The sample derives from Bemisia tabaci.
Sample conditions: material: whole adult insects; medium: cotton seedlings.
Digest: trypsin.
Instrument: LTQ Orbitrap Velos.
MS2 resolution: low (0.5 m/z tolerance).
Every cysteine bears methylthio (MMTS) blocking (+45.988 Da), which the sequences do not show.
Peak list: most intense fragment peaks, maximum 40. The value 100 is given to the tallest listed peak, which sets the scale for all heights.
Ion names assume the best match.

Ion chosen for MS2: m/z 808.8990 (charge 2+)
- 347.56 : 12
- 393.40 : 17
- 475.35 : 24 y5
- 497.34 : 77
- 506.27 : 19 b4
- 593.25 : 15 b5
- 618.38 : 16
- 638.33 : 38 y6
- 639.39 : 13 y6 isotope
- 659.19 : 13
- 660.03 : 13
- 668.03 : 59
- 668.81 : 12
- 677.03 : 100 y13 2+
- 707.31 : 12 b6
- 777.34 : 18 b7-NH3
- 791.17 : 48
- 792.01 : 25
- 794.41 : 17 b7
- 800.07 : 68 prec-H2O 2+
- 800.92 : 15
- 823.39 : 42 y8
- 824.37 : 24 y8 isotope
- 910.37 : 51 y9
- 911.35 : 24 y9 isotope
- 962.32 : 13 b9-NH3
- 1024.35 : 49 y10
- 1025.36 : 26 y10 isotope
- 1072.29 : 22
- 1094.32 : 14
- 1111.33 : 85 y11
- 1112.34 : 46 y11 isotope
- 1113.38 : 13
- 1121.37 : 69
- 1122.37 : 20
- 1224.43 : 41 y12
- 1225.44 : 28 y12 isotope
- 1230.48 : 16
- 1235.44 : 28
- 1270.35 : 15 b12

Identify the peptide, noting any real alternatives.
TYQLSNSGQYGASIK
Est. probability: 99%

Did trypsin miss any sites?
Missed sites: 0.

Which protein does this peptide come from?
Uncharacterized protein (BEMITA_LOCUS763, A0A9N9ZWV9), residues 83 to 97.

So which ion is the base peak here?
m/z 677.03, ion y13 2+, the last 13 residues (QLSNSGQYGASIK), charge 2+.